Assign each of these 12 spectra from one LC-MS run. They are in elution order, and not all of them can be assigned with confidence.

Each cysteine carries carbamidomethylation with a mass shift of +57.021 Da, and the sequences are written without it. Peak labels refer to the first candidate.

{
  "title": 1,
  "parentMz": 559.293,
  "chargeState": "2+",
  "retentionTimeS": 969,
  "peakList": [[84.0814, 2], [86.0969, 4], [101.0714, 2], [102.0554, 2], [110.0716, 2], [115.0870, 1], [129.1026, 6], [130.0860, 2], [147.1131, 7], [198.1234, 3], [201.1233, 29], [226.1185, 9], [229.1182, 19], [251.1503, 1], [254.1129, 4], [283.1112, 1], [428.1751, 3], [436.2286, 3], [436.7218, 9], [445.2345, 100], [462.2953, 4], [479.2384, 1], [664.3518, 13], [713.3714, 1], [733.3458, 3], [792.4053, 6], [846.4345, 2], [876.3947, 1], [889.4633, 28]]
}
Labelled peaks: y1 = 147.11, y4 = 462.30, y6 = 664.35, y7 = 792.41, y8 = 889.46, y8 2+ = 445.23, b2 = 229.12, y1-H2O = 129.10, y1-NH3 = 130.09, y8-H2O 2+ = 436.23, y8-NH3 2+ = 436.72, a2 = 201.12, internal PQ-CO = 198.12, internal PQ = 226.12, internal PQSD = 428.18, Imm-K-NH3 = 84.08, Imm-L/I = 86.10, Imm-Q = 101.07, Imm-E = 102.06
Candidate sequences: {"VEPQSDTTLK": "90%"}
Modifications: none; Bonds covered: 5 of 9; Protein match: Titin (PSYICH_LOCUS13344, A0A9P0D1M7); Observed mass: 1116.571 Da

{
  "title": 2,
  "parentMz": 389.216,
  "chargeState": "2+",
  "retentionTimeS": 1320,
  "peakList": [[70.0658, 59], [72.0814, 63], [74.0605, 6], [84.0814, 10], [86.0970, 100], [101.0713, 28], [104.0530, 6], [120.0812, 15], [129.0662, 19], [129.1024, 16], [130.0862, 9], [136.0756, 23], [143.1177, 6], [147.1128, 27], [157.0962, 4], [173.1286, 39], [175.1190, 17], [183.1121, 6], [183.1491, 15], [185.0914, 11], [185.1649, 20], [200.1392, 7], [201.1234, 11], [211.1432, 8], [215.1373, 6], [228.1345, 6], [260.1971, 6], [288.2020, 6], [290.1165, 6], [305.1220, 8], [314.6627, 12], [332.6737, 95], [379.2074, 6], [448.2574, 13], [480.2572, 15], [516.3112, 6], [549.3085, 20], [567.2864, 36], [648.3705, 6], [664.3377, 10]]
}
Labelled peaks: y1 = 175.12, y3 = 379.21, y4 = 480.26, y5 = 567.29, y6 = 664.34, y6 2+ = 332.67, b2 = 211.14, a2 = 183.15, internal PS-CO = 157.10, internal PS = 185.09, Imm-P = 70.07, Imm-T = 74.06, Imm-L/I = 86.10, Imm-F = 120.08
Candidate sequences: {"LPSTFGR": "85%"}
Modifications: none; Bonds covered: 5 of 6; Protein match: Protein takeout (PSYICH_LOCUS9915, A0A9P0D4S7); Observed mass: 776.417 Da

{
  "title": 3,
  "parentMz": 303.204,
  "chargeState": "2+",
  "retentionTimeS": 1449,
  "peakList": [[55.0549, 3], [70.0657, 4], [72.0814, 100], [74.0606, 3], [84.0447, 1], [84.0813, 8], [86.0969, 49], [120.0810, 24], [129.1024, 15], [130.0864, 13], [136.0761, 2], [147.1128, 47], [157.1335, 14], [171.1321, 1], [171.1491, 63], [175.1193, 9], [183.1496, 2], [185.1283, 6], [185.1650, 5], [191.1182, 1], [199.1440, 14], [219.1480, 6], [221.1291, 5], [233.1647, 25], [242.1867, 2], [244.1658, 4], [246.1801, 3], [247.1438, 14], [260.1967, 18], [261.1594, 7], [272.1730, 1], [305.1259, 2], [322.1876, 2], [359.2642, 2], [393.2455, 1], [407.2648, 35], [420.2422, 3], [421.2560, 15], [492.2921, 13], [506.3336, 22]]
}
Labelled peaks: none made
Candidate sequences: unidentified
Observed mass: 604.393 Da

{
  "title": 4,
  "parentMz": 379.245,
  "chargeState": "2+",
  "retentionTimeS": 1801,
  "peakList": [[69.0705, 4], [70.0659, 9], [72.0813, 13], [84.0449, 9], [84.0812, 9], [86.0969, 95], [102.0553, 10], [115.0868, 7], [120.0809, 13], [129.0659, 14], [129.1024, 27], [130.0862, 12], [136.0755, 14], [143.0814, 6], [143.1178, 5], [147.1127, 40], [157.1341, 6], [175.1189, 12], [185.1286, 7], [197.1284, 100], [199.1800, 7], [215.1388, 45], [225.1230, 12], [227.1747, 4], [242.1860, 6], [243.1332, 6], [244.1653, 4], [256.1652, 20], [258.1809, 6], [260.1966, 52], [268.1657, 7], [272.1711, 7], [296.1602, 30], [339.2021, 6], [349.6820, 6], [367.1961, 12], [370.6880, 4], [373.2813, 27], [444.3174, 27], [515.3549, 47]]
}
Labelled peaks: y1 = 147.11, y2 = 260.20, y3 = 373.28, y4 = 444.32, y5 = 515.35, y5 2+ = 258.18, b2 = 243.13, y1-H2O = 129.10, y1-NH3 = 130.09, y2-H2O = 242.19, b2-H2O = 225.12, b3-H2O = 296.16, b4-H2O = 367.20, a1 = 102.06, a2 = 215.14, internal AA-CO = 115.09, internal AA = 143.08, internal IA-CO = 157.13, internal IA = 185.13, internal IL-CO = 199.18, internal IL = 227.17, internal IAA = 256.17, Imm-E-H2O = 84.04, Imm-K-NH3 = 84.08, Imm-L/I = 86.10
Candidate sequences: {"EIAAILK": "90%"}
Modifications: none; Bonds covered: 5 of 6; Protein match: Upstream activation factor subunit spp27 (PSYICH_LOCUS6111, A0A9P0CUJ4); Observed mass: 756.475 Da

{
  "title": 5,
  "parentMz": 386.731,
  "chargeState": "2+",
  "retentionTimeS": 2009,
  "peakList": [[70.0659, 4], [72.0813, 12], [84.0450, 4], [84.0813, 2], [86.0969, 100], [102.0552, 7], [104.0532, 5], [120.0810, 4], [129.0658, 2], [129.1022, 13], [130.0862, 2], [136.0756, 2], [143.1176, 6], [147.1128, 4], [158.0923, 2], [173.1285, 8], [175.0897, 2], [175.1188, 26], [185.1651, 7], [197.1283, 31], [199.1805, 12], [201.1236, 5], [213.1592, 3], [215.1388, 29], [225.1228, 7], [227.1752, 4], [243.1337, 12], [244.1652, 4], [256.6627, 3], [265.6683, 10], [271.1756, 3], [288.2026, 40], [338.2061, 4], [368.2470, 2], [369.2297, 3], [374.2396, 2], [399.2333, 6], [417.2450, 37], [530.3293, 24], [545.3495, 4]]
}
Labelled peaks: none made
Candidate sequences: unassigned
Observed mass: 771.447 Da

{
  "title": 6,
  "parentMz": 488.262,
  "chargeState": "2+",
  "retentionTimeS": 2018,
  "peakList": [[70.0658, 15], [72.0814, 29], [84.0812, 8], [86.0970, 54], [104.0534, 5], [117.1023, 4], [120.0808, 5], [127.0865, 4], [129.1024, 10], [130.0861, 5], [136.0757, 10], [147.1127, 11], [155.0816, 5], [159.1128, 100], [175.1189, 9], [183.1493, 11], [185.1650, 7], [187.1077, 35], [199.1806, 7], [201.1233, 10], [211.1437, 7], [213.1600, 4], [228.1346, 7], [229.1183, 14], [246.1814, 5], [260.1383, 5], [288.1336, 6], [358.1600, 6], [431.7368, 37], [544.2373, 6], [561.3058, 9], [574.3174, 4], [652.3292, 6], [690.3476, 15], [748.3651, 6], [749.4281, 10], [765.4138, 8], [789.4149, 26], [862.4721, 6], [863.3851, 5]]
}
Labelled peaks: y1 = 147.11, y2 = 246.18, y4 = 561.31, y5 = 690.35, y6 = 789.41, b2 = 187.11, y1-H2O = 129.10, y1-NH3 = 130.09, a2 = 159.11, internal VE-CO = 201.12, internal VE = 229.12, internal VEE = 358.16, internal VEEW = 544.24, Imm-V = 72.08, Imm-K-NH3 = 84.08
Candidate sequences: {"SVVEEWVK": "90%"}
Modifications: none; Bonds covered: 5 of 7; Protein match: N-acetylneuraminate lyase (PSYICH_LOCUS7811, A0A9P0CSU4); Observed mass: 974.509 Da

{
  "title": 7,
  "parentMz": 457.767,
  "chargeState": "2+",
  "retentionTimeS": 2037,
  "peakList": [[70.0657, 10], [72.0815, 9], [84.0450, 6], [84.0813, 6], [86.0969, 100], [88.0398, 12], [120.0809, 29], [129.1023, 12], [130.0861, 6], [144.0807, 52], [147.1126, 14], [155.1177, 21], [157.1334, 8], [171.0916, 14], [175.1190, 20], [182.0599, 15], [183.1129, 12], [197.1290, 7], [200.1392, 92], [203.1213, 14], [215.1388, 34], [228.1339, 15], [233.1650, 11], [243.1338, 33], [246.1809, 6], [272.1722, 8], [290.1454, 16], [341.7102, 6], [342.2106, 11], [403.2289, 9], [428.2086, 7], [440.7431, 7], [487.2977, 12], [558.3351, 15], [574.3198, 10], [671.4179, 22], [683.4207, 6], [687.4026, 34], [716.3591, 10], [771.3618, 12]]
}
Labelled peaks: y1 = 147.11, y5 = 574.32, y6 = 687.40, b2 = 228.13, y1-H2O = 129.10, y1-NH3 = 130.09, a2 = 200.14, Imm-E-H2O = 84.05, Imm-K-NH3 = 84.08, Imm-L/I = 86.10
Candidate sequences: {"NILENALK": "45%"}
Observed mass: 913.519 Da

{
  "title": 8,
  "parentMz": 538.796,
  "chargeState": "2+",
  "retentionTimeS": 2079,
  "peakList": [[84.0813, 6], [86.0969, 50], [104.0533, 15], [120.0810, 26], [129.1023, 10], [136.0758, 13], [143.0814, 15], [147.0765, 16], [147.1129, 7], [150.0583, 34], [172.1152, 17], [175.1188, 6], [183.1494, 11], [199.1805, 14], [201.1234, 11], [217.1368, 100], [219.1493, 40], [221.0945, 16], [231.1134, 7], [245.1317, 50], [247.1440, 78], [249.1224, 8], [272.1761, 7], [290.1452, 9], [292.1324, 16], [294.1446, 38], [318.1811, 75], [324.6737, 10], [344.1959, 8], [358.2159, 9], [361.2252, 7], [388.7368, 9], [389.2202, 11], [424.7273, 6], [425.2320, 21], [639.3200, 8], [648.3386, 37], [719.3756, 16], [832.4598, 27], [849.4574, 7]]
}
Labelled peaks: y1 = 175.12, y6 = 648.34, y6 2+ = 324.67, y7 = 719.38, y8 = 832.46, b2 = 245.13, b3 = 358.22, a2 = 217.14, Imm-L/I = 86.10, Imm-M = 104.05
Candidate sequences: {"MLIATDVASR": "25%"}
Observed mass: 1075.577 Da

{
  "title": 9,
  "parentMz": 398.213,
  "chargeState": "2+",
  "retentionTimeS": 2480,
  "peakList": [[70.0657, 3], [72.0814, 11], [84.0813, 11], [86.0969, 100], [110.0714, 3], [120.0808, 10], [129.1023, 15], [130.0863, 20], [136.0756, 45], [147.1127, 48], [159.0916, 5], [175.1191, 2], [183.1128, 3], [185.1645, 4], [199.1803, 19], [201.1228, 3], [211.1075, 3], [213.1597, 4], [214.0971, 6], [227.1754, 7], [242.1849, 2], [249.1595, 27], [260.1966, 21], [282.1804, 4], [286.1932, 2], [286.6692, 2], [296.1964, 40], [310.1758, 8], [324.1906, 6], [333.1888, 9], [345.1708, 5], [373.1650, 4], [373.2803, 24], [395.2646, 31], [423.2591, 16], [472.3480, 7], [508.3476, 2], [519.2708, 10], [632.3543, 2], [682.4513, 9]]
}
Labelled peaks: none made
Candidate sequences: none found
Observed mass: 794.411 Da

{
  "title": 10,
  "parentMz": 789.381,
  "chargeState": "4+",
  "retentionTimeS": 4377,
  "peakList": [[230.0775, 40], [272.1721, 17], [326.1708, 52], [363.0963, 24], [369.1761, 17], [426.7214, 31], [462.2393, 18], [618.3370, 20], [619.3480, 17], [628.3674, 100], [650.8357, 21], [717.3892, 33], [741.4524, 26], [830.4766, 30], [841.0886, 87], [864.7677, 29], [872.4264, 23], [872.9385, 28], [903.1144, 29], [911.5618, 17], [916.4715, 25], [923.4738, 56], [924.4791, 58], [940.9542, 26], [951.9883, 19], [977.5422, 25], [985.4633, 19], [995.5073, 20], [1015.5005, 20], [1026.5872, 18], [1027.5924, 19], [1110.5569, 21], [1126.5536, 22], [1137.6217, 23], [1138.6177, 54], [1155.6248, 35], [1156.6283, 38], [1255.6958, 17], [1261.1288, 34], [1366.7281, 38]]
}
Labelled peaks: y2 = 272.17, y7 = 717.39, y8 = 830.48, y9 = 977.54, y12 2+ = 650.84, y16 2+ = 872.43, y17 2+ = 940.95, y23 2+ = 1261.13, y23 3+ = 841.09, y24 3+ = 864.77, y25 3+ = 903.11, y27 3+ = 985.46, internal SCD = 363.10
Candidate sequences: {"ISSCDAPDTTLLHWAADGEHFLTATTAPR": "90%"}
Modifications: only the fixed ones; Bonds covered: 11 of 28; Protein match: Eukaryotic translation initiation factor 2A (PSYICH_LOCUS9688, A0A9P0CVC7); Observed mass: 3153.495 Da

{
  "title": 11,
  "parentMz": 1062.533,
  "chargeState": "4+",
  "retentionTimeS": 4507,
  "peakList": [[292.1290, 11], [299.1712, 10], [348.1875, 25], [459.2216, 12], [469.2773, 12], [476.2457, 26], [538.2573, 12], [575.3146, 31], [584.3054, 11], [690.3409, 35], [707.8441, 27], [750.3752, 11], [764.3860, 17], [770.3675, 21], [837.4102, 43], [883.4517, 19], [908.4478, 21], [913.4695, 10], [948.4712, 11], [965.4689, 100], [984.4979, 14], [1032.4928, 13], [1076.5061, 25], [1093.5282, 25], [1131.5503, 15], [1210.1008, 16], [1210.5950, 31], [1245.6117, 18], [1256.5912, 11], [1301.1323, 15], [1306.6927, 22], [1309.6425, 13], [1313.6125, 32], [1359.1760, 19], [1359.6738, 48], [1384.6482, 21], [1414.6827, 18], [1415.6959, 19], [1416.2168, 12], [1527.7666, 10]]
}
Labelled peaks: none made
Candidate sequences: unassigned
Observed mass: 4246.103 Da

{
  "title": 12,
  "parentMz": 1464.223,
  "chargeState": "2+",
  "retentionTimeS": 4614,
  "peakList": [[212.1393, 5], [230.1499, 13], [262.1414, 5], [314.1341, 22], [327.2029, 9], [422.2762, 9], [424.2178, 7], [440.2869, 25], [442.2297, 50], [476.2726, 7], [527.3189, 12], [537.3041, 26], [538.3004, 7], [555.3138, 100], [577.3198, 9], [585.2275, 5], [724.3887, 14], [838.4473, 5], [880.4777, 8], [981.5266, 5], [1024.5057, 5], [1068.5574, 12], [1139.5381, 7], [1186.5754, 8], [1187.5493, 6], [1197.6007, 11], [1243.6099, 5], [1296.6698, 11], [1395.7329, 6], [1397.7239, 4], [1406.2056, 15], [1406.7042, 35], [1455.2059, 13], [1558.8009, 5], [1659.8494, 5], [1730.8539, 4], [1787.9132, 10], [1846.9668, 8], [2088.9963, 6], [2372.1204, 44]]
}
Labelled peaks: none made
Candidate sequences: none found
Observed mass: 2926.431 Da

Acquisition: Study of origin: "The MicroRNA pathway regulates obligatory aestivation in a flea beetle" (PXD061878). Source organism: Psylliodes chrysocephalus. The study asks whether the microRNA pathway regulates obligatory summer dormancy (aestivation) in the cabbage stem flea beetle. Female adults fed dsRNA against Dicer-1 and Drosha, or control dsRNA against GFP, were sampled before aestivation (5 days) and during aestivation (15 days), with controls also at 30 days. Whole-body proteomes were compared by label-free quantification. Recorded for this sample: material: whole body, adult females (pool of 4). Peptides were generated by digestion with trypsin. Peptides were fragmented with HCD and the spectra were recorded on Q Exactive.